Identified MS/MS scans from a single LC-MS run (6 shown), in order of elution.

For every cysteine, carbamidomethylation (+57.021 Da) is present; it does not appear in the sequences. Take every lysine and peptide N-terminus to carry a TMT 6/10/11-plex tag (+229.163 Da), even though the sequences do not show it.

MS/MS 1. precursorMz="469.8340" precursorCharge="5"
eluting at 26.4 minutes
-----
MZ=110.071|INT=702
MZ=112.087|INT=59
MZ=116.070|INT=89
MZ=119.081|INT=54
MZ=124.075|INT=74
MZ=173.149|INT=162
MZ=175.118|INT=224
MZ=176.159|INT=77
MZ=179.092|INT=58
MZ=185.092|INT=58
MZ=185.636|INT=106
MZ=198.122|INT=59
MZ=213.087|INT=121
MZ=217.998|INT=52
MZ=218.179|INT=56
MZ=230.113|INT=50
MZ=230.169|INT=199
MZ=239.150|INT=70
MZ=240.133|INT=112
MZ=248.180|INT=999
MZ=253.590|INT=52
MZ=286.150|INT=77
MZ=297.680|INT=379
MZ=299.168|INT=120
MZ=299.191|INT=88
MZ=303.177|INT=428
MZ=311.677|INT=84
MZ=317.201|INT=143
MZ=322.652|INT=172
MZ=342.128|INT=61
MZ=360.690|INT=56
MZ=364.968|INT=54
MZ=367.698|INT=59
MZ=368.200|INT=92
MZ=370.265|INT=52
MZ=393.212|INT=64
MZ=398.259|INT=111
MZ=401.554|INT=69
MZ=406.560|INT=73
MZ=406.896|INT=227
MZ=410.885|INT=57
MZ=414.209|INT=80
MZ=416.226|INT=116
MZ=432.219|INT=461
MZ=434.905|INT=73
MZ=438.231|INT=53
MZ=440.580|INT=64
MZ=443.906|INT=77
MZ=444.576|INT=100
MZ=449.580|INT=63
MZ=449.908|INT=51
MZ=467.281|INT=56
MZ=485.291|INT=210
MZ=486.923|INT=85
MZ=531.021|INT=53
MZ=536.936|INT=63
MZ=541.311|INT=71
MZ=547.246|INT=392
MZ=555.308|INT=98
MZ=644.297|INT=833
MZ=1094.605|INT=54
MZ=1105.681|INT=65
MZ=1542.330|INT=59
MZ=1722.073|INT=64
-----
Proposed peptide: SVS[Phospho]HGSNHTQKPDEQR (confidence 85%); S[Phospho]VSHGSNHTQKPDEQR (confidence 5%); SVSHGS[Phospho]NHTQKPDEQR (confidence 5%)
Modifications: phosphorylation on S3 | Share of listed intensity explained: 49%
Annotated peaks for the first candidate:
-----
MZ=110.071|INT=702 [Imm-H]
MZ=112.087|INT=59 [Imm-R-NH3]
MZ=116.070|INT=89 [unknown]
MZ=119.081|INT=54 [unknown]
MZ=124.075|INT=74 [unknown]
MZ=173.149|INT=162 [unknown]
MZ=175.118|INT=224 [y1]
MZ=176.159|INT=77 [unknown]
MZ=179.092|INT=58 [unknown]
MZ=185.092|INT=58 [internal-PD-CO]
MZ=185.636|INT=106 [unknown]
MZ=198.122|INT=59 [unknown]
MZ=213.087|INT=121 [internal-PD]
MZ=217.998|INT=52 [unknown]
MZ=218.179|INT=56 [unknown]
MZ=230.113|INT=50 [internal-TQ]
MZ=230.169|INT=199 [whole tag]
MZ=239.150|INT=70 [unknown]
MZ=240.133|INT=112 [unknown]
MZ=248.180|INT=999 [unknown]
MZ=253.590|INT=52 [unknown]
MZ=286.150|INT=77 [y2-NH3]
MZ=297.680|INT=379 [unknown]
MZ=299.168|INT=120 [unknown]
MZ=299.191|INT=88 [unknown]
MZ=303.177|INT=428 [y2]
MZ=311.677|INT=84 [b4-H3PO4 2+]
MZ=317.201|INT=143 [b1]
MZ=322.652|INT=172 [y5 2+]
MZ=342.128|INT=61 [internal-PDE]
MZ=360.690|INT=56 [unknown]
MZ=364.968|INT=54 [unknown]
MZ=367.698|INT=59 [unknown]
MZ=368.200|INT=92 [unknown]
MZ=370.265|INT=52 [unknown]
MZ=393.212|INT=64 [unknown]
MZ=398.259|INT=111 [b2-H2O]
MZ=401.554|INT=69 [unknown]
MZ=406.560|INT=73 [unknown]
MZ=406.896|INT=227 [unknown]
MZ=410.885|INT=57 [unknown]
MZ=414.209|INT=80 [y3-H2O]
MZ=416.226|INT=116 [unknown]
MZ=432.219|INT=461 [y3]
MZ=434.905|INT=73 [unknown]
MZ=438.231|INT=53 [unknown]
MZ=440.580|INT=64 [unknown]
MZ=443.906|INT=77 [unknown]
MZ=444.576|INT=100 [unknown]
MZ=449.580|INT=63 [unknown]
MZ=449.908|INT=51 [unknown]
MZ=467.281|INT=56 [unknown]
MZ=485.291|INT=210 [b3-H3PO4]
MZ=486.923|INT=85 [unknown]
MZ=531.021|INT=53 [unknown]
MZ=536.936|INT=63 [unknown]
MZ=541.311|INT=71 [unknown]
MZ=547.246|INT=392 [y4]
MZ=555.308|INT=98 [unknown]
MZ=644.297|INT=833 [y5]
MZ=1094.605|INT=54 [unknown]
MZ=1105.681|INT=65 [unknown]
MZ=1542.330|INT=59 [unknown]
MZ=1722.073|INT=64 [unknown]
-----

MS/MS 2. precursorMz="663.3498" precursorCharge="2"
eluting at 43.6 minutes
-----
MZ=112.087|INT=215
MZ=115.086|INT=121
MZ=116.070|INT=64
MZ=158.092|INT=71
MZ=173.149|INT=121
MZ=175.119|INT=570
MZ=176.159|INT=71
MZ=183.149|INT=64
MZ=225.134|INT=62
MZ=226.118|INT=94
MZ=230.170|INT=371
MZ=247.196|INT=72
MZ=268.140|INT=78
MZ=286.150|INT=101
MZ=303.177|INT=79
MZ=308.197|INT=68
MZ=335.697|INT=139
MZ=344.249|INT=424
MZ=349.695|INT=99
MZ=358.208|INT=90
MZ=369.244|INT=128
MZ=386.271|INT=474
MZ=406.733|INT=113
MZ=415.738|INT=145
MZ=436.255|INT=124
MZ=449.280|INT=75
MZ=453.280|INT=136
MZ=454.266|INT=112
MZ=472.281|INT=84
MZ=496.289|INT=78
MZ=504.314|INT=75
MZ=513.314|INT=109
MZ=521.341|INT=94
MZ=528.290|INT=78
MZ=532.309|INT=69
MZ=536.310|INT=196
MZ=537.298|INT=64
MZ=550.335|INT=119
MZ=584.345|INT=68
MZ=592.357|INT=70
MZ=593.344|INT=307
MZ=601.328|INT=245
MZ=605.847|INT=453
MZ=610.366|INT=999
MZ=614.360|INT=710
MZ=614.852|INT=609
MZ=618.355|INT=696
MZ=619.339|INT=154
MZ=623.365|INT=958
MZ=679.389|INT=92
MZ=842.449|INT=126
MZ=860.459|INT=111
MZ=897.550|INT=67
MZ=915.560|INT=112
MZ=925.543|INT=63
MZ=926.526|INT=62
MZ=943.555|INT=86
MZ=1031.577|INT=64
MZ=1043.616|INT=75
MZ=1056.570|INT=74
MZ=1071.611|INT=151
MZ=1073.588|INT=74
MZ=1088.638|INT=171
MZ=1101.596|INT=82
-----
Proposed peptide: RYS[Phospho]PPIQR (confidence 99%)
Modifications: phosphorylation on S3 | Share of listed intensity explained: 47%
Annotated peaks:
-----
MZ=112.087|INT=215 [Imm-R-NH3]
MZ=115.086|INT=121 [unknown]
MZ=116.070|INT=64 [unknown]
MZ=158.092|INT=71 [y1-NH3]
MZ=173.149|INT=121 [unknown]
MZ=175.119|INT=570 [y1]
MZ=176.159|INT=71 [unknown]
MZ=183.149|INT=64 [unknown]
MZ=225.134|INT=62 [unknown]
MZ=226.118|INT=94 [unknown]
MZ=230.170|INT=371 [whole tag]
MZ=247.196|INT=72 [unknown]
MZ=268.140|INT=78 [unknown]
MZ=286.150|INT=101 [y2-NH3]
MZ=303.177|INT=79 [y2]
MZ=308.197|INT=68 [internal-PPI]
MZ=335.697|INT=139 [unknown]
MZ=344.249|INT=424 [unknown]
MZ=349.695|INT=99 [unknown]
MZ=358.208|INT=90 [b4-H3PO4 2+]
MZ=369.244|INT=128 [unknown]
MZ=386.271|INT=474 [b1]
MZ=406.733|INT=113 [b5-H3PO4 2+]
MZ=415.738|INT=145 [unknown]
MZ=436.255|INT=124 [internal-PPIQ]
MZ=449.280|INT=75 [unknown]
MZ=453.280|INT=136 [unknown]
MZ=454.266|INT=112 [unknown]
MZ=472.281|INT=84 [unknown]
MZ=496.289|INT=78 [y4-NH3]
MZ=504.314|INT=75 [unknown]
MZ=513.314|INT=109 [y4]
MZ=521.341|INT=94 [a2]
MZ=528.290|INT=78 [unknown]
MZ=532.309|INT=69 [b2-NH3]
MZ=536.310|INT=196 [unknown]
MZ=537.298|INT=64 [unknown]
MZ=550.335|INT=119 [unknown]
MZ=584.345|INT=68 [unknown]
MZ=592.357|INT=70 [unknown]
MZ=593.344|INT=307 [y5-NH3]
MZ=601.328|INT=245 [unknown]
MZ=605.847|INT=453 [unknown]
MZ=610.366|INT=999 [y5]
MZ=614.360|INT=710 [precursor-H3PO4 2+]
MZ=614.852|INT=609 [unknown]
MZ=618.355|INT=696 [b3-H3PO4]
MZ=619.339|INT=154 [unknown]
MZ=623.365|INT=958 [unknown]
MZ=679.389|INT=92 [y6-H3PO4]
MZ=842.449|INT=126 [y7-H3PO4]
MZ=860.459|INT=111 [unknown]
MZ=897.550|INT=67 [unknown]
MZ=915.560|INT=112 [unknown]
MZ=925.543|INT=63 [b6-H3PO4]
MZ=926.526|INT=62 [unknown]
MZ=943.555|INT=86 [unknown]
MZ=1031.577|INT=64 [unknown]
MZ=1043.616|INT=75 [unknown]
MZ=1056.570|INT=74 [unknown]
MZ=1071.611|INT=151 [unknown]
MZ=1073.588|INT=74 [unknown]
MZ=1088.638|INT=171 [unknown]
MZ=1101.596|INT=82 [unknown]
-----

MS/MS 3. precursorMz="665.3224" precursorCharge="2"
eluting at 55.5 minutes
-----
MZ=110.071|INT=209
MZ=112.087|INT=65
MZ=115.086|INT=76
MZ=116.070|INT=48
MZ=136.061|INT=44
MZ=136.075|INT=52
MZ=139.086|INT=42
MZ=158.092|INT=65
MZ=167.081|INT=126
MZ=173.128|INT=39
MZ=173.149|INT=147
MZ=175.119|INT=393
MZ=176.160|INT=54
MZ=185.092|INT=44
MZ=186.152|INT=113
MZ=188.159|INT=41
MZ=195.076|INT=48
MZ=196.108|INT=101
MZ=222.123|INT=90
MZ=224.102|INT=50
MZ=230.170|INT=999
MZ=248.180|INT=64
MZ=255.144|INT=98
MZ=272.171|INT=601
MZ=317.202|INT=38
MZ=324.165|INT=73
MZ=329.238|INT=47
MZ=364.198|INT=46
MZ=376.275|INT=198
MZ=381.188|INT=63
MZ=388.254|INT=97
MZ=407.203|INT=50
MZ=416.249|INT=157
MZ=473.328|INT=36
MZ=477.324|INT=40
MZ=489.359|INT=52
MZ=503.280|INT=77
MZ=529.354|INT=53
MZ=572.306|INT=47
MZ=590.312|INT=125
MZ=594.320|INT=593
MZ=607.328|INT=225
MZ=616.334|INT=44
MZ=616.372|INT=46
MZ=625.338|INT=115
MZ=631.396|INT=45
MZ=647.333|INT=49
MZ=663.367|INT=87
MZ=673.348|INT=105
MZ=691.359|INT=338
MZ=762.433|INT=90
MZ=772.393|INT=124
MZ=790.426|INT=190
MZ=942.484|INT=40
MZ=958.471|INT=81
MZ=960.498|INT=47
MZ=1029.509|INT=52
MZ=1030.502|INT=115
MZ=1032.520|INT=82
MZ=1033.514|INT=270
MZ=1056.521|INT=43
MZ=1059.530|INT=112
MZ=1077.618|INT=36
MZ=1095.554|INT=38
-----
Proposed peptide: WSSTVTS[Phospho]PR (confidence 95%)
Modifications: phosphorylation on S7 | Share of listed intensity explained: 47%
Annotated peaks:
-----
MZ=110.071|INT=209 [unknown]
MZ=112.087|INT=65 [Imm-R-NH3]
MZ=115.086|INT=76 [unknown]
MZ=116.070|INT=48 [unknown]
MZ=136.061|INT=44 [unknown]
MZ=136.075|INT=52 [unknown]
MZ=139.086|INT=42 [unknown]
MZ=158.092|INT=65 [y1-NH3]
MZ=167.081|INT=126 [unknown]
MZ=173.128|INT=39 [unknown]
MZ=173.149|INT=147 [unknown]
MZ=175.119|INT=393 [y1]
MZ=176.160|INT=54 [unknown]
MZ=185.092|INT=44 [unknown]
MZ=186.152|INT=113 [unknown]
MZ=188.159|INT=41 [unknown]
MZ=195.076|INT=48 [unknown]
MZ=196.108|INT=101 [unknown]
MZ=222.123|INT=90 [unknown]
MZ=224.102|INT=50 [unknown]
MZ=230.170|INT=999 [whole tag]
MZ=248.180|INT=64 [unknown]
MZ=255.144|INT=98 [y2-NH3]
MZ=272.171|INT=601 [y2]
MZ=317.202|INT=38 [unknown]
MZ=324.165|INT=73 [unknown]
MZ=329.238|INT=47 [unknown]
MZ=364.198|INT=46 [unknown]
MZ=376.275|INT=198 [unknown]
MZ=381.188|INT=63 [unknown]
MZ=388.254|INT=97 [a1]
MZ=407.203|INT=50 [unknown]
MZ=416.249|INT=157 [b1]
MZ=473.328|INT=36 [unknown]
MZ=477.324|INT=40 [unknown]
MZ=489.359|INT=52 [unknown]
MZ=503.280|INT=77 [b2]
MZ=529.354|INT=53 [unknown]
MZ=572.306|INT=47 [b3-H2O]
MZ=590.312|INT=125 [b3]
MZ=594.320|INT=593 [unknown]
MZ=607.328|INT=225 [unknown]
MZ=616.334|INT=44 [precursor-H3PO4 2+]
MZ=616.372|INT=46 [unknown]
MZ=625.338|INT=115 [unknown]
MZ=631.396|INT=45 [unknown]
MZ=647.333|INT=49 [unknown]
MZ=663.367|INT=87 [a4]
MZ=673.348|INT=105 [b4-H2O]
MZ=691.359|INT=338 [b4]
MZ=762.433|INT=90 [a5]
MZ=772.393|INT=124 [unknown]
MZ=790.426|INT=190 [b5]
MZ=942.484|INT=40 [unknown]
MZ=958.471|INT=81 [unknown]
MZ=960.498|INT=47 [b7-H3PO4]
MZ=1029.509|INT=52 [unknown]
MZ=1030.502|INT=115 [unknown]
MZ=1032.520|INT=82 [unknown]
MZ=1033.514|INT=270 [unknown]
MZ=1056.521|INT=43 [unknown]
MZ=1059.530|INT=112 [unknown]
MZ=1077.618|INT=36 [unknown]
MZ=1095.554|INT=38 [unknown]
-----

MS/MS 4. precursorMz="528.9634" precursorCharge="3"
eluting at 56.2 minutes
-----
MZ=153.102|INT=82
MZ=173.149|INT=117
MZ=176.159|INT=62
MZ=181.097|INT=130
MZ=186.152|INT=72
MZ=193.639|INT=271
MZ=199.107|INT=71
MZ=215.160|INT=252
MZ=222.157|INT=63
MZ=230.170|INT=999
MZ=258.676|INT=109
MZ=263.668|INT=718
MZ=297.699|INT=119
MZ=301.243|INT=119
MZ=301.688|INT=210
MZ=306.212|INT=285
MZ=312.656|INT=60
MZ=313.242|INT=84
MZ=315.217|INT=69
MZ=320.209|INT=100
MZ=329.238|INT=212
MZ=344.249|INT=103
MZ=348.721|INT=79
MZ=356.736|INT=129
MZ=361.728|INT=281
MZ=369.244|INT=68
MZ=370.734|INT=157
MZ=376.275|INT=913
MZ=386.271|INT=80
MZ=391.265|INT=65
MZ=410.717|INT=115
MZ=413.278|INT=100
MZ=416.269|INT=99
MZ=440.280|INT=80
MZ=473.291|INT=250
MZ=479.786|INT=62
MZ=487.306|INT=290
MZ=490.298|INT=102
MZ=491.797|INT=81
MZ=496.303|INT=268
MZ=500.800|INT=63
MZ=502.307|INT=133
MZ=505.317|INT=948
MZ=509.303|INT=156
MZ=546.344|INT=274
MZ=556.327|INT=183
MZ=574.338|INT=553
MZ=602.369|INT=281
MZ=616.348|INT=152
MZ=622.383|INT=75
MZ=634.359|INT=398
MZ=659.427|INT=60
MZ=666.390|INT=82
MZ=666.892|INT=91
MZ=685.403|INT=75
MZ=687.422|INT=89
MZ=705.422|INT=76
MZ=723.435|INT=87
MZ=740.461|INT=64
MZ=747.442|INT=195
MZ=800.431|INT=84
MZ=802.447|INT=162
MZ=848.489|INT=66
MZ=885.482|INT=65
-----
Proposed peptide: RAS[Phospho]LTLEEK (confidence 99%)
Modifications: phosphorylation on S3 | Share of listed intensity explained: 50%
Annotated peaks:
-----
MZ=153.102|INT=82 [unknown]
MZ=173.149|INT=117 [unknown]
MZ=176.159|INT=62 [unknown]
MZ=181.097|INT=130 [unknown]
MZ=186.152|INT=72 [unknown]
MZ=193.639|INT=271 [b1 2+]
MZ=199.107|INT=71 [unknown]
MZ=215.160|INT=252 [unknown]
MZ=222.157|INT=63 [unknown]
MZ=230.170|INT=999 [whole tag]
MZ=258.676|INT=109 [unknown]
MZ=263.668|INT=718 [b3-H3PO4 2+]
MZ=297.699|INT=119 [unknown]
MZ=301.243|INT=119 [unknown]
MZ=301.688|INT=210 [unknown]
MZ=306.212|INT=285 [unknown]
MZ=312.656|INT=60 [b3 2+]
MZ=313.242|INT=84 [unknown]
MZ=315.217|INT=69 [unknown]
MZ=320.209|INT=100 [b4-H3PO4 2+]
MZ=329.238|INT=212 [unknown]
MZ=344.249|INT=103 [unknown]
MZ=348.721|INT=79 [unknown]
MZ=356.736|INT=129 [unknown]
MZ=361.728|INT=281 [unknown]
MZ=369.244|INT=68 [unknown]
MZ=370.734|INT=157 [b5-H3PO4 2+]
MZ=376.275|INT=913 [y1]
MZ=386.271|INT=80 [b1]
MZ=391.265|INT=65 [unknown]
MZ=410.717|INT=115 [b5-H2O 2+]
MZ=413.278|INT=100 [unknown]
MZ=416.269|INT=99 [unknown]
MZ=440.280|INT=80 [b2-NH3]
MZ=473.291|INT=250 [unknown]
MZ=479.786|INT=62 [unknown]
MZ=487.306|INT=290 [y2-H2O]
MZ=490.298|INT=102 [unknown]
MZ=491.797|INT=81 [b7-H3PO4 2+]
MZ=496.303|INT=268 [precursor-H3PO4 3+]
MZ=500.800|INT=63 [unknown]
MZ=502.307|INT=133 [unknown]
MZ=505.317|INT=948 [y2]
MZ=509.303|INT=156 [unknown]
MZ=546.344|INT=274 [unknown]
MZ=556.327|INT=183 [unknown]
MZ=574.338|INT=553 [unknown]
MZ=602.369|INT=281 [unknown]
MZ=616.348|INT=152 [y3-H2O]
MZ=622.383|INT=75 [unknown]
MZ=634.359|INT=398 [y3]
MZ=659.427|INT=60 [unknown]
MZ=666.390|INT=82 [unknown]
MZ=666.892|INT=91 [unknown]
MZ=685.403|INT=75 [unknown]
MZ=687.422|INT=89 [unknown]
MZ=705.422|INT=76 [unknown]
MZ=723.435|INT=87 [unknown]
MZ=740.461|INT=64 [b5-H3PO4]
MZ=747.442|INT=195 [y4]
MZ=800.431|INT=84 [unknown]
MZ=802.447|INT=162 [unknown]
MZ=848.489|INT=66 [y5]
MZ=885.482|INT=65 [unknown]
-----

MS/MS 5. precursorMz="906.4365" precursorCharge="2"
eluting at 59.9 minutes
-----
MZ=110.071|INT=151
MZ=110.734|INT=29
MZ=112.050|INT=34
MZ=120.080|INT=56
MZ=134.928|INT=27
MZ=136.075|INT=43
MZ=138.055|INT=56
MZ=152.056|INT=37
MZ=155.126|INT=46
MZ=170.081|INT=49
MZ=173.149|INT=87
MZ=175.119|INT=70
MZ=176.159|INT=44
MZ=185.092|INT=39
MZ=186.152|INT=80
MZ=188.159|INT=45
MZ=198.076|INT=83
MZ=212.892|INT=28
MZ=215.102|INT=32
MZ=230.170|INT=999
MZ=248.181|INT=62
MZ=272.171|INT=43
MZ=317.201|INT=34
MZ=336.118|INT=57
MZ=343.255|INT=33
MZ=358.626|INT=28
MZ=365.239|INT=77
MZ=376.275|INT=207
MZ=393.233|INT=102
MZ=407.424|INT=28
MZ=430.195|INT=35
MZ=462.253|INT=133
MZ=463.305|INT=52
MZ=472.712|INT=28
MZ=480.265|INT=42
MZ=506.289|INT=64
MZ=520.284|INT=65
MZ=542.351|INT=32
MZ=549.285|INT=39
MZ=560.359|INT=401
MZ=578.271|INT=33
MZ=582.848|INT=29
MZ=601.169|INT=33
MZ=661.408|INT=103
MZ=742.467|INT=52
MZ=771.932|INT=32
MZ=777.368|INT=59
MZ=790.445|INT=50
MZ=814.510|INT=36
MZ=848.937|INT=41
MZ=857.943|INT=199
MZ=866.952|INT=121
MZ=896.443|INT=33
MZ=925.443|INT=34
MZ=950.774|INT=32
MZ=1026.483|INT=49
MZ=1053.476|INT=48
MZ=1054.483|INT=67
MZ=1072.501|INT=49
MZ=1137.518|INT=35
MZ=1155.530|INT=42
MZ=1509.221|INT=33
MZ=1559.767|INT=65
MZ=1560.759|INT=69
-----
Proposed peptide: YSS[Phospho]GGNFETPSK (confidence 85%); YS[Phospho]SGGNFETPSK (confidence 15%)
Modifications: phosphorylation on S3 | Share of listed intensity explained: 49%
Annotated peaks for the first candidate:
-----
MZ=110.071|INT=151 [unknown]
MZ=110.734|INT=29 [unknown]
MZ=112.050|INT=34 [unknown]
MZ=120.080|INT=56 [Imm-F]
MZ=134.928|INT=27 [unknown]
MZ=136.075|INT=43 [Imm-Y]
MZ=138.055|INT=56 [unknown]
MZ=152.056|INT=37 [unknown]
MZ=155.126|INT=46 [unknown]
MZ=170.081|INT=49 [unknown]
MZ=173.149|INT=87 [unknown]
MZ=175.119|INT=70 [unknown]
MZ=176.159|INT=44 [unknown]
MZ=185.092|INT=39 [unknown]
MZ=186.152|INT=80 [unknown]
MZ=188.159|INT=45 [unknown]
MZ=198.076|INT=83 [unknown]
MZ=212.892|INT=28 [unknown]
MZ=215.102|INT=32 [unknown]
MZ=230.170|INT=999 [whole tag]
MZ=248.181|INT=62 [unknown]
MZ=272.171|INT=43 [unknown]
MZ=317.201|INT=34 [unknown]
MZ=336.118|INT=57 [unknown]
MZ=343.255|INT=33 [unknown]
MZ=358.626|INT=28 [unknown]
MZ=365.239|INT=77 [a1]
MZ=376.275|INT=207 [y1]
MZ=393.233|INT=102 [b1]
MZ=407.424|INT=28 [unknown]
MZ=430.195|INT=35 [unknown]
MZ=462.253|INT=133 [b2-H2O]
MZ=463.305|INT=52 [y2]
MZ=472.712|INT=28 [unknown]
MZ=480.265|INT=42 [b2]
MZ=506.289|INT=64 [unknown]
MZ=520.284|INT=65 [unknown]
MZ=542.351|INT=32 [y3-H2O]
MZ=549.285|INT=39 [b3-H3PO4]
MZ=560.359|INT=401 [y3]
MZ=578.271|INT=33 [unknown]
MZ=582.848|INT=29 [unknown]
MZ=601.169|INT=33 [unknown]
MZ=661.408|INT=103 [y4]
MZ=742.467|INT=52 [unknown]
MZ=771.932|INT=32 [unknown]
MZ=777.368|INT=59 [b6-H3PO4]
MZ=790.445|INT=50 [y5]
MZ=814.510|INT=36 [unknown]
MZ=848.937|INT=41 [unknown]
MZ=857.943|INT=199 [unknown]
MZ=866.952|INT=121 [unknown]
MZ=896.443|INT=33 [unknown]
MZ=925.443|INT=34 [unknown]
MZ=950.774|INT=32 [unknown]
MZ=1026.483|INT=49 [unknown]
MZ=1053.476|INT=48 [b8-H3PO4]
MZ=1054.483|INT=67 [unknown]
MZ=1072.501|INT=49 [unknown]
MZ=1137.518|INT=35 [unknown]
MZ=1155.530|INT=42 [unknown]
MZ=1509.221|INT=33 [unknown]
MZ=1559.767|INT=65 [unknown]
MZ=1560.759|INT=69 [unknown]
-----

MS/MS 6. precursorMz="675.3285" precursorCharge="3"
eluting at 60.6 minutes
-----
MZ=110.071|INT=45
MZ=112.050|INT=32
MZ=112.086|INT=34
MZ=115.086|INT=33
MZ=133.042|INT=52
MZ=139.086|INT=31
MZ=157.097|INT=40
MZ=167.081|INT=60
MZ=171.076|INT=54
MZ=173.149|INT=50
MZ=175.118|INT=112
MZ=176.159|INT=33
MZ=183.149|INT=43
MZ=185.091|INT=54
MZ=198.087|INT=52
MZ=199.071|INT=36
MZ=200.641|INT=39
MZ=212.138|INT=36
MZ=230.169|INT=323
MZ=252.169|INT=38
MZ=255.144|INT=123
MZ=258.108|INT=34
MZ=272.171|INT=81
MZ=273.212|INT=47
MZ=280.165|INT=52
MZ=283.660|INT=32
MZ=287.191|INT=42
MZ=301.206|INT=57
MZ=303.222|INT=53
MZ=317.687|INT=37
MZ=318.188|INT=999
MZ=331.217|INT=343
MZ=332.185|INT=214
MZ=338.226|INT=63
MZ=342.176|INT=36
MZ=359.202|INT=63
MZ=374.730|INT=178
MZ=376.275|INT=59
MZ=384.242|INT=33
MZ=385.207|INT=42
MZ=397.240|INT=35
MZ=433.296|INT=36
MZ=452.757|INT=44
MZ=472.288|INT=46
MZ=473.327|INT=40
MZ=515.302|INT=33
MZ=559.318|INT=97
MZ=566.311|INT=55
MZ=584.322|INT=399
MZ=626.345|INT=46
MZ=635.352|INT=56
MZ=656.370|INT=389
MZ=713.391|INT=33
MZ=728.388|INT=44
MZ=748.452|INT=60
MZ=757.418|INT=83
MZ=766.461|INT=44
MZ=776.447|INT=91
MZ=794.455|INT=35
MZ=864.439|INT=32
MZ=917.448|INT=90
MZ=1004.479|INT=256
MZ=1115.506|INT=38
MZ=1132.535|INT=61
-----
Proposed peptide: TPSS[Phospho]PLQSCTPSLSPR (confidence 98%)
Modifications: phosphorylation on S4 | Share of listed intensity explained: 51%
Annotated peaks:
-----
MZ=110.071|INT=45 [unknown]
MZ=112.050|INT=32 [unknown]
MZ=112.086|INT=34 [Imm-R-NH3]
MZ=115.086|INT=33 [unknown]
MZ=133.042|INT=52 [Imm-C(cam)]
MZ=139.086|INT=31 [unknown]
MZ=157.097|INT=40 [internal-PS-CO]
MZ=167.081|INT=60 [internal-PS-H2O]
MZ=171.076|INT=54 [unknown]
MZ=173.149|INT=50 [unknown]
MZ=175.118|INT=112 [y1]
MZ=176.159|INT=33 [unknown]
MZ=183.149|INT=43 [unknown]
MZ=185.091|INT=54 [internal-PS]
MZ=198.087|INT=52 [unknown]
MZ=199.071|INT=36 [unknown]
MZ=200.641|INT=39 [unknown]
MZ=212.138|INT=36 [unknown]
MZ=230.169|INT=323 [whole tag]
MZ=252.169|INT=38 [unknown]
MZ=255.144|INT=123 [y2-NH3]
MZ=258.108|INT=34 [unknown]
MZ=272.171|INT=81 [y2]
MZ=273.212|INT=47 [unknown]
MZ=280.165|INT=52 [y5 2+]
MZ=283.660|INT=32 [unknown]
MZ=287.191|INT=42 [unknown]
MZ=301.206|INT=57 [unknown]
MZ=303.222|INT=53 [a1]
MZ=317.687|INT=37 [unknown]
MZ=318.188|INT=999 [unknown]
MZ=331.217|INT=343 [b1]
MZ=332.185|INT=214 [unknown]
MZ=338.226|INT=63 [unknown]
MZ=342.176|INT=36 [y3-NH3]
MZ=359.202|INT=63 [y3]
MZ=374.730|INT=178 [unknown]
MZ=376.275|INT=59 [unknown]
MZ=384.242|INT=33 [unknown]
MZ=385.207|INT=42 [internal-PSLS]
MZ=397.240|INT=35 [unknown]
MZ=433.296|INT=36 [unknown]
MZ=452.757|INT=44 [unknown]
MZ=472.288|INT=46 [y4]
MZ=473.327|INT=40 [unknown]
MZ=515.302|INT=33 [b3]
MZ=559.318|INT=97 [y5]
MZ=566.311|INT=55 [unknown]
MZ=584.322|INT=399 [b4-H3PO4]
MZ=626.345|INT=46 [unknown]
MZ=635.352|INT=56 [unknown]
MZ=656.370|INT=389 [y6]
MZ=713.391|INT=33 [unknown]
MZ=728.388|INT=44 [unknown]
MZ=748.452|INT=60 [unknown]
MZ=757.418|INT=83 [y7]
MZ=766.461|INT=44 [unknown]
MZ=776.447|INT=91 [unknown]
MZ=794.455|INT=35 [b6-H3PO4]
MZ=864.439|INT=32 [unknown]
MZ=917.448|INT=90 [y8]
MZ=1004.479|INT=256 [y9]
MZ=1115.506|INT=38 [y10-NH3]
MZ=1132.535|INT=61 [y10]
-----

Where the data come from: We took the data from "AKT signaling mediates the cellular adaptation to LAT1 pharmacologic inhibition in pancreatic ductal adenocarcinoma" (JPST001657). The material is from Homo sapiens. The sample was digested using trypsin. Measurements were performed with Q Exactive as the instrument.